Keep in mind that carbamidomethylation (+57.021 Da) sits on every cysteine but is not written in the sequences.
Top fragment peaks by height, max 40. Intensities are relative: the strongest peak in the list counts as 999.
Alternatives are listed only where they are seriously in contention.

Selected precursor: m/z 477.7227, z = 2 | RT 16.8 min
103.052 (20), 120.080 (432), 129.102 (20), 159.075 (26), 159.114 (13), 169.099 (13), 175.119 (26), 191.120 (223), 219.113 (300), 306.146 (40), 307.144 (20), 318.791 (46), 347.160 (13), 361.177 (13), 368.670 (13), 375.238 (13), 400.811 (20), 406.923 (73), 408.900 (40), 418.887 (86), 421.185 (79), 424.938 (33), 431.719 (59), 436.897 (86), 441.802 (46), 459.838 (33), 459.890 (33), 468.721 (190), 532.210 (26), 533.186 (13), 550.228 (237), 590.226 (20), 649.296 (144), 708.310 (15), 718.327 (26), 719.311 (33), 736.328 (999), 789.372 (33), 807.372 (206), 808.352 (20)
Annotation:
307.144	y2 +CK
421.185	y3 +N
550.228	y4 +E
649.296	y5 +V
736.328	y6 +S
368.670	y6²⁺
807.372	y7 +A
219.113	b2 +FA
306.146	b3 +S
129.102	y1-H2O
532.210	y4-H2O
718.327	y6-H2O
719.311	y6-NH3
191.120	a2
468.721	prec-H2O²⁺
159.075	int AS
120.080	imm F
Best hit: FASVENCK
Posterior probability: 99%
Other possibilities: n/a
PTMs: only the fixed ones
Error: +3.3 ppm
Explained intensity: 80%
Cleavages seen: 6 of 7
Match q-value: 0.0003
Organism: Actinidia chinensis
Observed mass: 953.431 Da

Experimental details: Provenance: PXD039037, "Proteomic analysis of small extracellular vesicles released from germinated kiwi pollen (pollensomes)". The sample was prepared from Actinidia chinensis. Experimental condition: material: extracellular vesicles from pollen; treatment: germinated pollen; medium: germination medium (10% sucrose, boric acid, calcium nitrate). Protein cleavage by trypsin. The instrument used was TripleTOF 6600.